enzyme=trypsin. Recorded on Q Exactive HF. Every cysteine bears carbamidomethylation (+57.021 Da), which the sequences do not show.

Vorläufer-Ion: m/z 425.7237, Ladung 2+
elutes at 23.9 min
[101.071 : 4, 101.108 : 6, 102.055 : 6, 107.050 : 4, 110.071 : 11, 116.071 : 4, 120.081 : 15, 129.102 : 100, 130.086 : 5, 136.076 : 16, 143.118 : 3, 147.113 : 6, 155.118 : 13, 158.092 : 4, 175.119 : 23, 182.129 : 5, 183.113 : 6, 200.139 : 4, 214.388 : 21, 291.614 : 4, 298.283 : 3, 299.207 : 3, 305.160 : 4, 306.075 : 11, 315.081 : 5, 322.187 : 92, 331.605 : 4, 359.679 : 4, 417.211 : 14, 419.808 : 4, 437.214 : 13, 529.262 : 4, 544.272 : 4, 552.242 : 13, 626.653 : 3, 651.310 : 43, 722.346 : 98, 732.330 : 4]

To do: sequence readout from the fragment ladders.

The precursor ion at m/z 425.7237 carries charge 2+, so its neutral mass is 849.433 Da.

The y series goes from the C-terminus, and its starting value is water plus a proton (19.018):
y1 175.119: +156.101 = R
y2 322.187: +147.068 = F
y3 437.214: +115.027 = D
y4 552.242: +115.028 = D
y5 651.310: +99.068 = V
y6 722.346: +71.036 = A
From: last y ion; to: whole peptide (MH+); difference: 128.09 = K

b ions in order from the N-terminus, measured from a proton (1.007):
b2 200.139: +199.132 = a gap that could be A + K
b3 299.207: +99.068 = V
b5 529.262: +230.055 = a mass that would fit D + D
Difference between MH+ less water and the last b ion: 303.17 = a gap that could be F + R

The match is KAVDDFR (calculated mass 849.434 Da).

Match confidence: 99%
Matched peaks:
  175.119 y1
  322.187 y2
  437.214 y3
  552.242 y4
  651.310 y5
  722.346 y6
  200.139 b2
  299.207 b3
  529.262 b5
  158.092 y1-NH3
  305.160 y2-NH3
  182.129 b2-H2O
  183.113 b2-NH3
  101.108 a1
  417.211 precursor-NH3^2
  120.081 imm. F